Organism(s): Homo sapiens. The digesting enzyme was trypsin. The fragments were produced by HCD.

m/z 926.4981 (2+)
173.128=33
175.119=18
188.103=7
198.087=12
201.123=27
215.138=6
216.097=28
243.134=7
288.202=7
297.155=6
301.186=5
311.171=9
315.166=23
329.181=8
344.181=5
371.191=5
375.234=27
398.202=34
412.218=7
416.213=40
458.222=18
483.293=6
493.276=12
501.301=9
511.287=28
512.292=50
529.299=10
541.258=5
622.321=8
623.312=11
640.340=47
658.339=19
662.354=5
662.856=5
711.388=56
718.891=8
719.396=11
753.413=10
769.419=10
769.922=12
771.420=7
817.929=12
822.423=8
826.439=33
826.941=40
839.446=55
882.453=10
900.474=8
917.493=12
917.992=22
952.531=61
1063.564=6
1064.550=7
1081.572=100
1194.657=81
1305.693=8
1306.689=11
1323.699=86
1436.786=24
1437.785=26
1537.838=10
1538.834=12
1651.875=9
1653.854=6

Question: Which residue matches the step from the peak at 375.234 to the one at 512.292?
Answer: Taking the difference yields 137.058, in agreement with histidine (H), residue mass 137.059.

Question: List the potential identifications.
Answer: TVNTLEIELQAQHSLR - 0.99

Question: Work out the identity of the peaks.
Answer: 175.119 y1; 288.202 y2; 375.234 y3; 512.292 y4; 711.388 y6; 839.446 y7; 952.531 y8; 1081.572 y9; 1194.657 y10; 1323.699 y11; 662.354 y11(2+); 1436.786 y12; 718.891 y12(2+); 1537.838 y13; 769.419 y13(2+); 1651.875 y14; 826.439 y14(2+); 201.123 b2; 315.166 b3; 416.213 b4; 529.299 b5; 658.339 b6; 771.420 b7; 900.474 b8; 822.423 y7-NH3; 1063.564 y9-H2O; 1064.550 y9-NH3; 1305.693 y11-H2O; 817.929 y14-NH3(2+); 297.155 b3-H2O; 398.202 b4-H2O; 511.287 b5-H2O; 753.413 b7-H2O; 882.453 b8-H2O; 173.128 a2; 501.301 a5; 917.493 precursor-H2O(2+); 917.992 precursor-NH3(2+); 188.103 int NT-CO; 198.087 int NT-H2O; 215.138 int TL; 216.097 int NT; 243.134 int LE; 311.171 int NTL-H2O; 329.181 int NTL; 344.181 int TLE; 371.191 int ELQ; 458.222 int NTLE; 662.856 y11(2+) M+1; 719.396 y12(2+) M+1; 769.922 y13(2+) M+1; 826.941 y14(2+) M+1; 1306.689 y11-H2O M+1; 1437.785 y12 M+1; 1538.834 y13 M+1

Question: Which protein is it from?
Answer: Keratin, type I cuticular Ha2 (KRT32, Q14532), residues 318 to 333.

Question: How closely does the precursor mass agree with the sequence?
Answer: That is an error of -1.8 ppm, since the calculated m/z is 926.4998.

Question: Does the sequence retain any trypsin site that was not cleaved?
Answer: It has none.

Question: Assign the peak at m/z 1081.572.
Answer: The peak at m/z 1081.572 is the ion y9, which here means the last 9 residues (ELQAQHSLR), charge 1+.